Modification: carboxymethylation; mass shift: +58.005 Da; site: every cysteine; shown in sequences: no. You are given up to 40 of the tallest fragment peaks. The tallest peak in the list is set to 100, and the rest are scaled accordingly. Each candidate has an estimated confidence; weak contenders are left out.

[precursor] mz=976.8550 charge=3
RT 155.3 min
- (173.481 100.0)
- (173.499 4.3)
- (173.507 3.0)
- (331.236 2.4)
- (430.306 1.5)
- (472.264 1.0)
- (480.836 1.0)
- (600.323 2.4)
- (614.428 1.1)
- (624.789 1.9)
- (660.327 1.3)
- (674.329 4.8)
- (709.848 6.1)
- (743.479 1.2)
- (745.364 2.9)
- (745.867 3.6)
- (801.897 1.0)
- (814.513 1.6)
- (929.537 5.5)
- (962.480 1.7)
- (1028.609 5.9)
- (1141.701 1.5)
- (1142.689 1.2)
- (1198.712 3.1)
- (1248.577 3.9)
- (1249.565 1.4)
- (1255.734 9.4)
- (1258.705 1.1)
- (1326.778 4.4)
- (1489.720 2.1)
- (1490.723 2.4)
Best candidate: VAGMLQSFQGNDVAAIAGGLVDAEALVALK 99%
Modified residues: none
Mass error: +0.2 ppm
Matched intensity: 28%
Bond coverage: 16 of 29
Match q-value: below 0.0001
Residues the ladder does not order: V1-L5, S7-Q9, G10-D12, V13-A15, A25-L26, A28-K30
Interpreted peaks: y3 = 331.236 | y4 = 430.306 | b5 = 472.264 | b6 = 600.323 | y6 = 614.428 | y7 = 743.479 | y8 = 814.513 | y9 = 929.537 | b9 = 962.480 | y10 = 1028.609 | y11 = 1141.701 | y12 = 1198.712 | b12 = 1248.577 | y13 = 1255.734 | y14 = 1326.778 | b15 = 1489.720 | b15 isotope = 1490.723

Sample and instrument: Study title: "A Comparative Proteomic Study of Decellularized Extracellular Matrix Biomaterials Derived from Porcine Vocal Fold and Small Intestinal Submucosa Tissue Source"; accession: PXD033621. The sample was prepared from Sus scrofa. Conditions of this sample: material: vocal fold; treatment: native (not decellularized). Digested with trypsin. Data were collected on Orbitrap Fusion.